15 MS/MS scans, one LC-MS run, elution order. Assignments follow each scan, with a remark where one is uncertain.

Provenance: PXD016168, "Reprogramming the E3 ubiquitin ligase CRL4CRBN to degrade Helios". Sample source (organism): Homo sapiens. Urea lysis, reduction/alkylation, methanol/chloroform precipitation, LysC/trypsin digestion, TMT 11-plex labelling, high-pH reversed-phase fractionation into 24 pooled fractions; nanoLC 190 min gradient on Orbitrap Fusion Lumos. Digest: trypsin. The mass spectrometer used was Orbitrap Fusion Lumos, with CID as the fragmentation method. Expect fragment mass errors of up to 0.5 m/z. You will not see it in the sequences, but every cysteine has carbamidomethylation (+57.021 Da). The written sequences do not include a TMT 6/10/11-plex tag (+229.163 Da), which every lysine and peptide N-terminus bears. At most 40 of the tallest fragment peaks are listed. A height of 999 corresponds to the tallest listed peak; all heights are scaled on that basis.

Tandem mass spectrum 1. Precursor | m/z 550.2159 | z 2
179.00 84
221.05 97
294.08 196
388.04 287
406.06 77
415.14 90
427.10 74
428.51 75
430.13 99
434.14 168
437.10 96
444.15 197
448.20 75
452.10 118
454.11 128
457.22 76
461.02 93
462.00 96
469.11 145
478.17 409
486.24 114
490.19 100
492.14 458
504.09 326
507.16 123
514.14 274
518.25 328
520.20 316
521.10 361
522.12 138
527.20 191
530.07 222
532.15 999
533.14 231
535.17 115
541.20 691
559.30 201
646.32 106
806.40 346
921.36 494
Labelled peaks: none
Interpretation: no peptide assigned

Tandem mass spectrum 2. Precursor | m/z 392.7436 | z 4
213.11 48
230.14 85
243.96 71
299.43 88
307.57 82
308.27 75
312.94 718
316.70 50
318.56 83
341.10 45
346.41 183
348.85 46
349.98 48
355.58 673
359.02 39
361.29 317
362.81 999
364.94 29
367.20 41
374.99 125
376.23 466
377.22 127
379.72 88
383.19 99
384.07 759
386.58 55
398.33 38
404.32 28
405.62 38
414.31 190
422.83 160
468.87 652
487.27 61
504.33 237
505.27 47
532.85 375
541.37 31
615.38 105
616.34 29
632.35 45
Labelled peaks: none
Interpretation: no reliable match

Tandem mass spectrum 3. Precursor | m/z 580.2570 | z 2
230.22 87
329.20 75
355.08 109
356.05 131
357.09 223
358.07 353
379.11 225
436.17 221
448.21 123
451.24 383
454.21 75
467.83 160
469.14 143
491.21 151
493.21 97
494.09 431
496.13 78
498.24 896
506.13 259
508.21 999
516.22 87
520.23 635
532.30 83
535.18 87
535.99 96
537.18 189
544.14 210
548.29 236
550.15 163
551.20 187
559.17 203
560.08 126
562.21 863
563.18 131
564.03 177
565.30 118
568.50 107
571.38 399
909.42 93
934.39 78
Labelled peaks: none
Interpretation: no peptide assigned

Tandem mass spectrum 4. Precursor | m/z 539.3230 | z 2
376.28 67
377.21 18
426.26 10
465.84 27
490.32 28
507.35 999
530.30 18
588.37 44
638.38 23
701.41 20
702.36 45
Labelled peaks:
588.37: y5
490.32: b2
Interpretation: M(ox)LGRSLR
Reliability: 45%
Alternative assignments: none of these 55%

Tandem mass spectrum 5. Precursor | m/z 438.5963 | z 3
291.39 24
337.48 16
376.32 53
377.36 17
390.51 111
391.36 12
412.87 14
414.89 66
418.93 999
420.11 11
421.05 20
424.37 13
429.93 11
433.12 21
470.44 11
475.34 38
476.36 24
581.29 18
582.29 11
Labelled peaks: none
Interpretation: unassigned

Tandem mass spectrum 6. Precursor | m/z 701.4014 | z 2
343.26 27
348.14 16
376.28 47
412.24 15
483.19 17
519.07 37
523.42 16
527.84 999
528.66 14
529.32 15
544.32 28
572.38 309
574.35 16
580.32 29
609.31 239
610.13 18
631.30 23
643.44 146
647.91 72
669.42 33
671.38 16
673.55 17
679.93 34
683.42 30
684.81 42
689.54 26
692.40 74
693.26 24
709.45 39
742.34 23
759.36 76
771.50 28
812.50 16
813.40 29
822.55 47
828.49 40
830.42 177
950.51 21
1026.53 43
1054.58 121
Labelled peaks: none
Interpretation: unknown

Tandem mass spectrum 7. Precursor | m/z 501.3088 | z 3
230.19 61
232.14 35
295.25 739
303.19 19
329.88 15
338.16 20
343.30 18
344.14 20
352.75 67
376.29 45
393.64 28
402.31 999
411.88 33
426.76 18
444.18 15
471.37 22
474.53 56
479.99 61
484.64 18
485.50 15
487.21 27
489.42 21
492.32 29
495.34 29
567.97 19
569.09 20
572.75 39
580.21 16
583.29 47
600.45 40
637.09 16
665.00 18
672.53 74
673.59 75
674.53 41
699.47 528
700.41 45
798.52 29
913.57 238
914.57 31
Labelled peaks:
376.29: y1
295.25: y3++
352.75: y4++
402.31: y5++
343.30: b1
471.37: b2
699.47: b4
798.52: b5
913.57: b6
700.41: b4 isotope
914.57: b6 isotope
Interpretation: LQIDVDGRK
Reliability: 90%

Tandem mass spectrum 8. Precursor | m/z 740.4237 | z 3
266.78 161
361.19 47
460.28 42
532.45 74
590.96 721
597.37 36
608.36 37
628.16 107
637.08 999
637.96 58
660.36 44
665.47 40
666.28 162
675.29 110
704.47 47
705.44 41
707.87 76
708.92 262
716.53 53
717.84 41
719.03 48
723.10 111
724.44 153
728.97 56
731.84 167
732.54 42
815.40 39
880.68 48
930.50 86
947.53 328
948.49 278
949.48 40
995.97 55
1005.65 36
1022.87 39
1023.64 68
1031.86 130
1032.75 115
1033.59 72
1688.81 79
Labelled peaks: none
Interpretation: no reliable match

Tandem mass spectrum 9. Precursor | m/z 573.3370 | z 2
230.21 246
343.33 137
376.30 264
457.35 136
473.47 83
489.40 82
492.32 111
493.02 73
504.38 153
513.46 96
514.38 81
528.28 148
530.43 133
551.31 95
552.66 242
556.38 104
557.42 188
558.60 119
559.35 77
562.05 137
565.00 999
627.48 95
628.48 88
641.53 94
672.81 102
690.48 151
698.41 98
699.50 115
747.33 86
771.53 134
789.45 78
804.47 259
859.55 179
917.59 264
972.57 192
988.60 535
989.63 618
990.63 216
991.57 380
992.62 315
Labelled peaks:
859.55: y7
513.46: b3
627.48: b4
698.41: b5
Interpretation: GLLNACLR
Reliability: 60%
Alternative assignments: none of these 40%

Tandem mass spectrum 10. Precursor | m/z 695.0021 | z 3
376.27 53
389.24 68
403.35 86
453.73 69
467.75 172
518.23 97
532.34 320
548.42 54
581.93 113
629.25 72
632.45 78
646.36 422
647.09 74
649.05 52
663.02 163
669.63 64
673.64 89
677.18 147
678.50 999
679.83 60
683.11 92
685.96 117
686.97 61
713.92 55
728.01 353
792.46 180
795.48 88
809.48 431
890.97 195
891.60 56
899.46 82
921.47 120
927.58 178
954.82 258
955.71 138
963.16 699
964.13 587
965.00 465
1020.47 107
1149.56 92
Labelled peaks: none
Interpretation: unassigned

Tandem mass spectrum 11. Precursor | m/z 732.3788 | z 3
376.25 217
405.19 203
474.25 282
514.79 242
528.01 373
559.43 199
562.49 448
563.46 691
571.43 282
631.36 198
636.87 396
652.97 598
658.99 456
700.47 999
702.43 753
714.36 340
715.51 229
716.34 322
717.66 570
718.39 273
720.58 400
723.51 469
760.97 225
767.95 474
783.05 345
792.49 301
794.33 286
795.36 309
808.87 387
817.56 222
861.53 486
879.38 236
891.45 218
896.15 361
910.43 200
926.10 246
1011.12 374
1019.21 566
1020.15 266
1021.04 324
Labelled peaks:
405.19: y3
631.36: y5
879.38: y7
861.53: y14++
926.10: y15++
474.25: b2
658.99: b9++
783.05: b11++
896.15: b13++
1011.12: b15++
559.43: a3
Interpretation: DEIRPLSFEFTPETER
Reliability: 60%
Alternative assignments: none of these 40%

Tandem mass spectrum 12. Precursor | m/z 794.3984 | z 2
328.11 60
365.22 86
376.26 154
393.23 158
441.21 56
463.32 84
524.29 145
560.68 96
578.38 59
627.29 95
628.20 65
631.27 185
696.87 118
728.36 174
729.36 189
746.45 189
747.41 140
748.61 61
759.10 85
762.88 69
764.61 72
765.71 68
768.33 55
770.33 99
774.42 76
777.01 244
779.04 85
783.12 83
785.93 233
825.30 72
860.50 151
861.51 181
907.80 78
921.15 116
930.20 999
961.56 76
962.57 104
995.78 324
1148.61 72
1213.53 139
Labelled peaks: none
Interpretation: not identified

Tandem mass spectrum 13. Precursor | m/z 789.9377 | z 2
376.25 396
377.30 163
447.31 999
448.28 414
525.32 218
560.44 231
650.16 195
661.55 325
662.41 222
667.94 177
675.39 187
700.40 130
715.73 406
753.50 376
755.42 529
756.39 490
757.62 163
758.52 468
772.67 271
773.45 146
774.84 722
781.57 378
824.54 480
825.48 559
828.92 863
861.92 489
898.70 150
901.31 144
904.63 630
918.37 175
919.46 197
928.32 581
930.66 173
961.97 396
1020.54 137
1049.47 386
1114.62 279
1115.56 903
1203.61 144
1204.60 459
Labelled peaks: none
Interpretation: no reliable match

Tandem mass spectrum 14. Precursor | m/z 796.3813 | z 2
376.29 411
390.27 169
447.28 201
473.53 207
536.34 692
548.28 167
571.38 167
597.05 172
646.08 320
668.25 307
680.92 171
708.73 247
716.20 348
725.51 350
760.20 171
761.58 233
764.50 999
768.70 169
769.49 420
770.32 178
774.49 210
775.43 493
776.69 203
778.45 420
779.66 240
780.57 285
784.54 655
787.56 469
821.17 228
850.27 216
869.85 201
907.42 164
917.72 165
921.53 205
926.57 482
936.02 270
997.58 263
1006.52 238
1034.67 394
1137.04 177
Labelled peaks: none
Interpretation: unknown

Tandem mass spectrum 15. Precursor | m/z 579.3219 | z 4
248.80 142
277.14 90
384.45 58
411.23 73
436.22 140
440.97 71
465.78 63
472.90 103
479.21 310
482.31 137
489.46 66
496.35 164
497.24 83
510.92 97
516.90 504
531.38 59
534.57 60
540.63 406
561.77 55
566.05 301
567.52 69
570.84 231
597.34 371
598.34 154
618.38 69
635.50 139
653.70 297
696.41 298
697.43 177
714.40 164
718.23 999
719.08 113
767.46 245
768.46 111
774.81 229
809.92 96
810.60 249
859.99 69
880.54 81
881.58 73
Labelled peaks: none
Interpretation: unidentified